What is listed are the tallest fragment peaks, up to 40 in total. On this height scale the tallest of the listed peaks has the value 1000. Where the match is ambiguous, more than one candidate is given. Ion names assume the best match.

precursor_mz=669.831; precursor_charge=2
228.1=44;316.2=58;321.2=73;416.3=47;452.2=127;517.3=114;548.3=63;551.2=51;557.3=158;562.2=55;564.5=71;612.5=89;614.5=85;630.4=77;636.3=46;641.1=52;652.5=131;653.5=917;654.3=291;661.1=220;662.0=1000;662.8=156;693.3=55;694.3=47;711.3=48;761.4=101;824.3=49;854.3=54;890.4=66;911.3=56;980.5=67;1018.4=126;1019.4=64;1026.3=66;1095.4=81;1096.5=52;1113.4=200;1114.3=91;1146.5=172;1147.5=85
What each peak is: y5 562.2; y6 +M 693.3; y9 +STV 980.5; y10 +D 1095.4; y10^2 548.3; y11^2 +K 612.5; precursor-H2O^2 661.1; y10 13C 1096.5
Top hit: DKDSTVMSISQK (prob. 90%)
Modified residues: none | Intensity explained: 13% | Backbone bonds with an ion: 5 of 11 | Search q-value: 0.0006 | Observed mass: 1337.647 Da

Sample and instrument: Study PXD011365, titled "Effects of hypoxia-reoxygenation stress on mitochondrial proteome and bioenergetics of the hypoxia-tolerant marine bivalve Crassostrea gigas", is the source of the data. Taxon: Magallana gigas. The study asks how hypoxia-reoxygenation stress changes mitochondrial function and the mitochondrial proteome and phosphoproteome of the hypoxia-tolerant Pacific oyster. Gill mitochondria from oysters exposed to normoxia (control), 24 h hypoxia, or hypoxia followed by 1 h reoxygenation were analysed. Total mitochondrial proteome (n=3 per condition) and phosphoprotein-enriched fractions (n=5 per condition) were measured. Conditions of this sample: material: gill mitochondria; extract: phosphoprotein-enriched mitochondrial proteins. The digest was prepared with trypsin. The fragment scans are low resolution (about ±0.5 m/z).